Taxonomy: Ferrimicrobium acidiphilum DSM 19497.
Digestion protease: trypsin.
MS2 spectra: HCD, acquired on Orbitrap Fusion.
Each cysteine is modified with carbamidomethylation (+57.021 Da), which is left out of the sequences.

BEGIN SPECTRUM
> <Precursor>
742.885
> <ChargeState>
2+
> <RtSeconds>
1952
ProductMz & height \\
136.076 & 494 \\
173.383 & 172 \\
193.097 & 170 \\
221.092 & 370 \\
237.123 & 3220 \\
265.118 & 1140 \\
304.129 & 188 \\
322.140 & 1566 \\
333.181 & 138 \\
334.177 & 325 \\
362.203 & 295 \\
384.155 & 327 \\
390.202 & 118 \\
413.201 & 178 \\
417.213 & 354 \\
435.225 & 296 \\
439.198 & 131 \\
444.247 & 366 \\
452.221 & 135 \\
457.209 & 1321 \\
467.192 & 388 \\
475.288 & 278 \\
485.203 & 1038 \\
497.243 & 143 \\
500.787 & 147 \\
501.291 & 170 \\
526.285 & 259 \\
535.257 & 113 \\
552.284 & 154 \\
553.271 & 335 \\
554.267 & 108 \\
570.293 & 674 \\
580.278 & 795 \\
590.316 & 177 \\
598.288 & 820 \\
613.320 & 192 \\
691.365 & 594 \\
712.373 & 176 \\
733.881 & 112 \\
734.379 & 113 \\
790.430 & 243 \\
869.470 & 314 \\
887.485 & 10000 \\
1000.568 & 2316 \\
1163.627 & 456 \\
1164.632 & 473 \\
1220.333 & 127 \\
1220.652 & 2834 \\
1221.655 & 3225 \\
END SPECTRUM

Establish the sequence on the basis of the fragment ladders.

Taking the precursor at m/z 742.885 with its charge of 2+, we get a neutral mass of 1483.755 Da.

y series, read from the C-terminus, beginning at water plus a proton (19.018):
y? 362.203: +343.185 = residues left unassigned
y? 475.288: +113.085 = L/I
y? 590.316: +115.028 = D
y? 691.365: +101.049 = T
y? 790.430: +99.065 = V
y? 887.485: +97.055 = P
y? 1000.568: +113.083 = L/I
y? 1163.627: +163.059 = Y
y? 1220.652: +57.025 = G
End of the y ladder to MH+: 264.11 = a gap that could be T + Y

b series, N-terminal end first, starting from the mass of a proton (1.007):
b2 265.118: +264.111 = a gap that could be T + Y
b3 322.140: +57.022 = G
b4 485.203: +163.063 = Y
b5 598.288: +113.085 = L/I

These steps get as far as (264.111 Da)GYLPVTDL(343.185 Da), leaving the gaps open. L = Leu or Ile.

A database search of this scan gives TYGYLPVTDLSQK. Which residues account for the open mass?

The gap of 264.111 is TY, calculated 264.111.
The gap of 343.185 is SQK, calculated 343.186.
The peptide's calculated mass is 1483.756 Da.

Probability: 99%
Peak labels: 887.485 (y8+) | 1221.655 (y11+ isotope) | 237.123 (a2+) | 1220.652 (y11+) | 1000.568 (y9+) | 322.140 (b3+) | 457.209 (a4+) | 265.118 (b2+) | 485.203 (b4+) | 598.288 (b5+) | 580.278 (b5-H2O+) | 570.293 (a5+) | 691.365 (y6+) | 136.076 (immonium Y) | 1164.632 (y10+ isotope) | 1163.627 (y10+) | 467.192 (b4-H2O+) | 221.092 (int. YG) | 444.247 (y8++) | 384.155 (int. YGY) | 334.177 (int. GYL) | 869.470 (y8-H2O+) | 362.203 (y3+) | 475.288 (y4+) | 526.285 (int. PVTDL) | 790.430 (y7+) | 613.320 (int. PVTDLS) | 304.129 (b3-H2O+) | 413.201 (int. PVTD) | 590.316 (y5+) | 193.097 (int. YG-CO) | 501.291 (y9++ isotope) | 500.787 (y9++) | 497.243 (int. YGYL) | 734.379 (prec-NH3++) | 733.881 (prec-H2O++)